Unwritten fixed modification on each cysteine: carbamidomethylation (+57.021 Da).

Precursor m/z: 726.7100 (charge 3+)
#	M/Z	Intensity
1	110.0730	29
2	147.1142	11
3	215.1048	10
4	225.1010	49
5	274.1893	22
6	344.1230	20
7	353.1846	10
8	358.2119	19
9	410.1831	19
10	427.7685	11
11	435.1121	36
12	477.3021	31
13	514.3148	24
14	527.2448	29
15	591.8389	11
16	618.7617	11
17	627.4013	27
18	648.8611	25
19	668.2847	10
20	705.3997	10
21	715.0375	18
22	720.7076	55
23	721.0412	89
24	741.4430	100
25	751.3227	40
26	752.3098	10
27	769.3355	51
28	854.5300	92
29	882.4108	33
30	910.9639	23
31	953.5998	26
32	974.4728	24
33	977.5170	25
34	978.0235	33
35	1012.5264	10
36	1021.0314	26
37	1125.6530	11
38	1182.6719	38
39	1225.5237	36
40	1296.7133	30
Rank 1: HSGQNSGTLNGGDVINLRPNK (confidence 0.99)
Modifications: none; Monoisotopic mass: 2177.0937 Da; From protein: Ras-related protein Rab-23 (RAB23, Q9ULC3); Position in protein: 201-221; Taxon: Homo sapiens
Peak identities: y1 (147.1142), y3 (358.2119), y4 (514.3148), y5 (627.4013), y6 (741.4430), y7 (854.5300), y7^2 (427.7685), y8 (953.5998), y8^2 (477.3021), y10 (1125.6530), y11 (1182.6719), y11^2 (591.8389), y12 (1296.7133), y12^2 (648.8611), y13^2 (705.3997), y19^2 (977.5170), y20^2 (1021.0314), b2 (225.1010), b4 (410.1831), b7 (668.2847), b8 (769.3355), b9 (882.4108), b11^2 (527.2448), b13 (1225.5237), b18^2 (910.9639), y20-NH3^2 (1012.5264), b8-H2O (751.3227), b8-NH3 (752.3098), precursor-H2O^3 (720.7076), precursor-NH3^3 (721.0412), DV internal (215.1048), NGGD internal (344.1230), imm. H (110.0730), y19^2 isotope (978.0235)

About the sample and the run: The sample was obtained from Homo sapiens. Fragment ions were generated by HCD.